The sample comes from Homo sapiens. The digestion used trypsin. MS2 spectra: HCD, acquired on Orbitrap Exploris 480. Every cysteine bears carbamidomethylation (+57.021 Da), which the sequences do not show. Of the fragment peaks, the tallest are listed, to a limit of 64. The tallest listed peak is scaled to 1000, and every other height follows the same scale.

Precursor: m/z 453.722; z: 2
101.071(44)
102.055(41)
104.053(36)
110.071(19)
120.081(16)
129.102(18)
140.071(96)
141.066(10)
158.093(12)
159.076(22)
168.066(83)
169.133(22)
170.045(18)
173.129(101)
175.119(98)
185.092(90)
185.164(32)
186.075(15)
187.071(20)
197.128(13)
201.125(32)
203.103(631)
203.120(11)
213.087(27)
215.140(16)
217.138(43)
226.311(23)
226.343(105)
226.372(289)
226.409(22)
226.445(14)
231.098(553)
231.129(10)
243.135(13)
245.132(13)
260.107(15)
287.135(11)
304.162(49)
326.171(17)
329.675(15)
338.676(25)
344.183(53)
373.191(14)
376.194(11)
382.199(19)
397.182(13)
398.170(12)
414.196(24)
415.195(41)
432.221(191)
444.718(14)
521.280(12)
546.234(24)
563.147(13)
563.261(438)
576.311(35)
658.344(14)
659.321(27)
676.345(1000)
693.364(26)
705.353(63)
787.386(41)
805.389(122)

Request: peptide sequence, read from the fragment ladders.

A precursor at m/z 453.722 with charge 2+ means a neutral mass of 905.429 Da.

y series, C-terminal residue first, counted from water plus a proton (19.018):
y1 175.119: +156.101 = R
y2 304.162: +129.043 = E
y3 432.221: +128.059 = Q
y4 563.261: +131.040 = M
y5 676.345: +113.084 = L/I
y6 805.389: +129.044 = E
Intact peptide (MH+) less the final y ion: 101.05 = T

Reading from the N-terminal end, the b series starts at a proton (1.007):
b2 231.098: +230.091 = maybe E + T, or M + V; order not shown
b3 344.183: +113.085 = L/I

TELMQER is the matched peptide, and its calculated mass is 905.428 Da. Telling L from I takes more than these masses.

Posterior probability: 0.99
Peak annotations: imm(Q) 101.071, imm(E) 102.055, imm(M) 104.053, y1-NH3 158.093, y1 175.119, a2 203.103, b2-H2O 213.087, internal-EL-CO 215.140, internal-LM-CO 217.138, b2 231.098, internal-EL 243.135, internal-LM 245.132, internal-MQ 260.107, y2-NH3 287.135, y2 304.162, b3-H2O 326.171, y5-H2O++ 329.675, y5++ 338.676, b3 344.183, internal-LMQ 373.191, y3-NH3 415.195, y3 432.221, p-H2O++ 444.718, y4-NH3 546.234, y4 563.261, y5-NH3 659.321, y5 676.345, y6 805.389